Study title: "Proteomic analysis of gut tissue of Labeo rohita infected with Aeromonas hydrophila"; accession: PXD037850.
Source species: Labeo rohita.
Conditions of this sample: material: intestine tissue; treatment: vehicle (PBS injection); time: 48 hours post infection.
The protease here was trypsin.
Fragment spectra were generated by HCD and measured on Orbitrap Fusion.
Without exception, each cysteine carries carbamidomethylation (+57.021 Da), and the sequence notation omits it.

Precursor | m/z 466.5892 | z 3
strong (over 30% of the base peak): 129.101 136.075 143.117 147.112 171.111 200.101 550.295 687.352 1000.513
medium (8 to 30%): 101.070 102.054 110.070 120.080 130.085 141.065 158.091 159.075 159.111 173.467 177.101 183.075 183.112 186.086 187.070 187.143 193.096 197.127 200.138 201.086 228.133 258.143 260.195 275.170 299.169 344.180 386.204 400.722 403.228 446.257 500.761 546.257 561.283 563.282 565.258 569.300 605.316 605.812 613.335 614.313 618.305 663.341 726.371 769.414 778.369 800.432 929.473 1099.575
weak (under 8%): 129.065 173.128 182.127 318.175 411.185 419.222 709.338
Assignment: VAQVAEIHFQQK
Conf.: very strong, 99%
Modified residues: none | Molecular formula: C63H100N18O18 | Theoretical neutral mass: 1396.7463 Da | Precursor mass error: -0.4 ppm | Explained intensity: 64% | Backbone bonds with an ion: 10 of 11 | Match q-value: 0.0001 | Order taken from the database: V1-A2
Peak labels: 143.117 a2; 129.101 y1-H2O; 550.295 y4; 171.111 b2; 147.112 y1; 200.101 internal AQ; 687.352 y5; 1000.513 y8; 130.085 y1-NH3; 110.070 H immonium; 101.070 Q immonium; 500.761 y8²⁺; 120.080 F immonium; 200.138 internal QV-CO; 605.812 y10-NH3²⁺; 299.169 b3; 1099.575 y9; 800.432 y6; 605.316 y10-H2O²⁺; 183.075 internal AE-H2O; 929.473 y7; 344.180 y5²⁺; 201.086 internal AE; 258.143 y2-NH3; 403.228 y3; 228.133 internal QV; 386.204 y3-NH3; 400.722 y6²⁺; 275.170 y2; 102.054 E immonium